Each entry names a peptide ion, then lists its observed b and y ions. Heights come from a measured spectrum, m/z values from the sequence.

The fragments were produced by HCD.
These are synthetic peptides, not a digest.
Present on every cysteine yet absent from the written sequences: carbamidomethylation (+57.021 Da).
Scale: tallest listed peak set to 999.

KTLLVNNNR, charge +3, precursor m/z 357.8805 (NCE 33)
> x=175.119 y=811 y1
> x=230.150 y=119 b2
> x=289.162 y=230 y2
> x=343.234 y=235 b3
> x=403.205 y=395 y3
> x=456.318 y=420 b4
> x=517.248 y=999 y4
> x=616.316 y=108 y5

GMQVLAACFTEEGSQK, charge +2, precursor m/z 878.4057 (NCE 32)
> x=147.113 y=48 y1
> x=189.069 y=227 b2
> x=275.171 y=54 y2
> x=317.128 y=999 b3
> x=362.203 y=92 y3
> x=416.196 y=321 b4
> x=419.225 y=322 y4
> x=529.280 y=73 b5
> x=548.267 y=277 y5
> x=600.317 y=62 b6
> x=671.354 y=32 b7
> x=677.310 y=165 y6
> x=778.358 y=205 y7
> x=831.385 y=7 b8
> x=925.426 y=177 y8
> x=1085.457 y=287 y9
> x=1156.494 y=440 y10
> x=1227.531 y=501 y11
> x=1340.615 y=309 y12
> x=1439.683 y=83 y13

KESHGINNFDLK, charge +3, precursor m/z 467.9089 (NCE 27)
> x=147.113 y=311 y1
> x=241.622 y=109 b4²⁺
> x=258.145 y=13 b2
> x=260.197 y=999 y2
> x=261.650 y=7 y4²⁺
> x=270.132 y=135 b5²⁺
> x=326.674 y=91 b6²⁺
> x=345.177 y=16 b3
> x=375.224 y=53 y3
> x=375.693 y=47 y6²⁺
> x=383.696 y=69 b7²⁺
> x=440.717 y=132 b8²⁺
> x=460.745 y=10 y8²⁺
> x=482.236 y=122 b4
> x=514.251 y=66 b9²⁺
> x=522.292 y=64 y4
> x=529.275 y=74 y9²⁺
> x=539.257 y=184 b5
> x=571.765 y=588 b10²⁺
> x=628.307 y=119 b11²⁺
> x=636.335 y=134 y5
> x=637.312 y=207 y11²⁺
> x=652.341 y=63 b6
> x=750.378 y=379 y6
> x=766.384 y=28 b7
> x=863.462 y=38 y7
> x=880.427 y=19 b8
> x=920.484 y=74 y8
> x=1027.496 y=3 b9
> x=1057.542 y=2 y9
> x=1142.522 y=23 b10